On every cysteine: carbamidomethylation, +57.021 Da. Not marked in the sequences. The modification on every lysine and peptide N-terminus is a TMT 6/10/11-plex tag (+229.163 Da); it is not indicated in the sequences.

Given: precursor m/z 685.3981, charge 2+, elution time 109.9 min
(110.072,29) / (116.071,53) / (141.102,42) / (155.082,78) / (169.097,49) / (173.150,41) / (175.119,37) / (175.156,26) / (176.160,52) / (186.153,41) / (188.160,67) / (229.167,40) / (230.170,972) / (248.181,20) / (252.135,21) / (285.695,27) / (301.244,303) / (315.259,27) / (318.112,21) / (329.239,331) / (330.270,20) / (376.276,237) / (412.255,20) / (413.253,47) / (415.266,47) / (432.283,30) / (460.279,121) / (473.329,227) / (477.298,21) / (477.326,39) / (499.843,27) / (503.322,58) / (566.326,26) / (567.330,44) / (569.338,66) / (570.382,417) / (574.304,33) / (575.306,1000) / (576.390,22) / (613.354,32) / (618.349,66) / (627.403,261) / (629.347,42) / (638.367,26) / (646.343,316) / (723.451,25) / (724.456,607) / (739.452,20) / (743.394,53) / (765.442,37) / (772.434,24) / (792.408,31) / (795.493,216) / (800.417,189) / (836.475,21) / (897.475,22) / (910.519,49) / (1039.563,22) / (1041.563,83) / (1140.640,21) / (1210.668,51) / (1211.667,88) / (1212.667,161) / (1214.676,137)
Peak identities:
y1: 376.276
y2: 473.329
y3: 570.382
y4: 627.403
y5: 724.456
y6: 795.493
y7: 910.519
y8: 1041.563
b1: 329.239
b2: 460.279
b3: 575.306
b4: 646.343
b5: 743.394
b6: 800.417
b7: 897.475
a1: 301.244
a2: 432.283
a4: 618.349
a6: 772.434
internal AP-CO: 141.102
internal PG: 155.082
internal AP: 169.097
internal PGP: 252.135
internal MDA: 318.112
cleaved tag: 230.170
Peptide: VMDAPGPPK
Assignment confidence: 0.99
Competing matches: none close
Modified residues: only the fixed ones
Molecular formula: C56[13C]8H106N12[15N]2O16S
Calculated monoisotopic mass: 1368.7841 Da
Share of listed intensity explained: 78%
Cleavages seen: 8 of 8
Apparently also in the isolation window: VGNEYVTK, charge 2, m/z 684.40; its peaks: y2 477.326, y3 576.390, b4 629.347, y4 739.452, b5 792.408, y7 1039.563

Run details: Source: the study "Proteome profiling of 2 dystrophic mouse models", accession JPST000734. Source species: Mus musculus. Experimental condition: strain: C57BL/6 background; material: tibialis anterior muscle; health: mixed: healthy and Duchenne muscular dystrophy models; time: 16 weeks of age; multiplexed genotypes: wild type, mdx, mdx52 (3 mice each). The peptides result from digestion with trypsin. MS/MS on Q Exactive, fragmentation by HCD.